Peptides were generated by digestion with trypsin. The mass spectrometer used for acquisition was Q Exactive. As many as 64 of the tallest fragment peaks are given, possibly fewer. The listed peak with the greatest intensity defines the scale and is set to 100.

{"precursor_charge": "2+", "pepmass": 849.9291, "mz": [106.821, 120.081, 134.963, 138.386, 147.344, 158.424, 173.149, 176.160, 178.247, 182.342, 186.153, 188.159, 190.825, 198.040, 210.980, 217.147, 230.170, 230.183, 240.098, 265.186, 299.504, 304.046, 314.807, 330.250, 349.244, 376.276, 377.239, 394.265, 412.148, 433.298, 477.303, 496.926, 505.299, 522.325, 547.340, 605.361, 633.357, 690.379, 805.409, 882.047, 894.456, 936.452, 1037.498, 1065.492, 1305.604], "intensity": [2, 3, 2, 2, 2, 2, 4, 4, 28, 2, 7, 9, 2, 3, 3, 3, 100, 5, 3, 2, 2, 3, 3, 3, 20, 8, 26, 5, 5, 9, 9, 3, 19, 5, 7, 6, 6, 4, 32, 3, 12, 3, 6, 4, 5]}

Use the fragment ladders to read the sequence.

Precursor (2+) at m/z 849.9291: neutral mass 1697.844 Da.

We read the y series from the C-terminus, starting from water plus a proton (19.018):
y1 376.276: +357.258 = K(+229.16)
y2 433.298: +57.022 = G
y3 547.340: +114.042 = N
y 894.456: +347.116 = a gap of unknown composition
The whole peptide (MH+) lies 804.39 above the last y ion, matching a gap of unknown composition

b-ion ladder, read starting at the N-terminus, from a single proton (1.007):
b1 377.239: +376.232 = F with the terminal +229.16
b2 505.299: +128.060 = Q
b3 633.357: +128.058 = Q
b4 690.379: +57.022 = G
b5 805.409: +115.030 = D
b6 936.452: +131.043 = M
b7 1065.492: +129.040 = E

Between the cleavages of b 1065.492 and y 547.340, by the precursor mass: 87.03 = S

Sequence matched: (tmt)-FQQGDMESNGK(tmt) (theoretical mass 1697.845 Da).

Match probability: 99%
Ion assignments: y1 = 376.28, y2 = 433.30, y3 = 547.34, y6 = 894.46, b1 = 377.24, b2 = 505.30, b3 = 633.36, b4 = 690.38, b5 = 805.41, b6 = 936.45, b7 = 1065.49, y10-NH3 = 1305.60, a1 = 349.24, a2 = 477.30, a3 = 605.36, a7 = 1037.50, immonium F = 120.08, cleaved tag = 230.17